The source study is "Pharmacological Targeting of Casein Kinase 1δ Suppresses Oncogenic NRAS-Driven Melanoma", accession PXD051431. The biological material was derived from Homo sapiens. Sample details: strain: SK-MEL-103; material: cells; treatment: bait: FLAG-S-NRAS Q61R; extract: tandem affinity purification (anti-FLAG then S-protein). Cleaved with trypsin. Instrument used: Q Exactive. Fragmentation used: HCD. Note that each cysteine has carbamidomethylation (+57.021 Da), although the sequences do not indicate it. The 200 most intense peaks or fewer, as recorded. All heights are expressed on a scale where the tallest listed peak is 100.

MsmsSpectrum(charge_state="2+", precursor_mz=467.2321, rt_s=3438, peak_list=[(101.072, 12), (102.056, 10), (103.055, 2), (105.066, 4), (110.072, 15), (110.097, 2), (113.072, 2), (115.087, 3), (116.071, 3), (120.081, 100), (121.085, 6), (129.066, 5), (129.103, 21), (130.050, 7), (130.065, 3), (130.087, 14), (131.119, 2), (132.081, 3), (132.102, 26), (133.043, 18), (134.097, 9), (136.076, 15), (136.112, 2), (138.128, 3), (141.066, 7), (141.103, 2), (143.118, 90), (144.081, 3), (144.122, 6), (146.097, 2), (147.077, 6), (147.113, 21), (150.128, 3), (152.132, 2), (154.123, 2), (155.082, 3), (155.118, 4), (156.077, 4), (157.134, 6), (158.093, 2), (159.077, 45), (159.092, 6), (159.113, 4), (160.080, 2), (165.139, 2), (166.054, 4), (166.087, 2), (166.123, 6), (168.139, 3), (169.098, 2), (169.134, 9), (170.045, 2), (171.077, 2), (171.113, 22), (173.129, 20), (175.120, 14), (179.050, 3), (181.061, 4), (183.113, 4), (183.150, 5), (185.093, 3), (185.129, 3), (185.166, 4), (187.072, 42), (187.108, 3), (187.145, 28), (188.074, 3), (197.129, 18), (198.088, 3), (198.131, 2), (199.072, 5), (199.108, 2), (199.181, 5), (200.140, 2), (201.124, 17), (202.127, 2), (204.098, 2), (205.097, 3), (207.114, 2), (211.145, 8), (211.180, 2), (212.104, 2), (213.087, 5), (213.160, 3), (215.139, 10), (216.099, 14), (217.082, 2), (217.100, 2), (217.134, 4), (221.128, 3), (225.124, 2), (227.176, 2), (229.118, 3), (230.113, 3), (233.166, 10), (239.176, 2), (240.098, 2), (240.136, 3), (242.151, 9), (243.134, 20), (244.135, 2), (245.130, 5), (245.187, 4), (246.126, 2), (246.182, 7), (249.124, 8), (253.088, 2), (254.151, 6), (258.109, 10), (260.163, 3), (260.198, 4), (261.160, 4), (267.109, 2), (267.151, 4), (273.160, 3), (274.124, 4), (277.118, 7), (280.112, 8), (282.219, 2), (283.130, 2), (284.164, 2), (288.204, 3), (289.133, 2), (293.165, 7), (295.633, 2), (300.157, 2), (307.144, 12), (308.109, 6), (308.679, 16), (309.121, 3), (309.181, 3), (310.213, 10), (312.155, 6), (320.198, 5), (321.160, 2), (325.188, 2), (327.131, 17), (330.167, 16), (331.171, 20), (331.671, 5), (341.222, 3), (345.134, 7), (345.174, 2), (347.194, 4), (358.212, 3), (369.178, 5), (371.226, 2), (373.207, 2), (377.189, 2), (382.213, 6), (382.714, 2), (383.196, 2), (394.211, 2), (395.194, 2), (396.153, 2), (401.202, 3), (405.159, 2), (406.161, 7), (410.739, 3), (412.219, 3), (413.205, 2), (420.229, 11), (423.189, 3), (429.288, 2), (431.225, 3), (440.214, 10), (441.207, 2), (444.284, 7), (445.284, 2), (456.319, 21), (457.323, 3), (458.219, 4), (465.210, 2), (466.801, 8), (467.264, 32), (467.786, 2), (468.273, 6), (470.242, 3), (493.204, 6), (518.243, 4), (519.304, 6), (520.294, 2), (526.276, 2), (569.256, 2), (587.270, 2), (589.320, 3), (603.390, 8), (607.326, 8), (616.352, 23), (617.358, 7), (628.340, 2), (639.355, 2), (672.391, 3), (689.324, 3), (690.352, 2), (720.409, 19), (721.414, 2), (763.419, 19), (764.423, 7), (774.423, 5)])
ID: DAASLESQL
Confidence in the match: 0.99
Could also be: none in contention
Modifications: none | Elemental formula: C38H64N10O17 | Calculated mass: 932.4451 Da | Mass error: +4.9 ppm | Intensity explained: 17% | Bond coverage: 6 of 8 | Source protein: Myosin-10 (MYH10, P35580) | Species: Homo sapiens | Neutral mass: 932.450 Da | Termini: one end was not made by the enzyme
Peaks accounted for:
132.102,y1
260.163,y2
347.194,y3
589.320,y5
187.072,b2
258.109,b3
587.270,b6
242.151,y2-H2O
243.134,y2-NH3
330.167,y3-NH3
240.098,b3-H2O
327.131,b4-H2O
440.214,b5-H2O
569.256,b6-H2O
159.077,a2
230.113,a3
101.072,immonium Q
102.056,immonium E
160.080,a2 iso1
188.074,b2 iso1
244.135,y2-NH3 iso1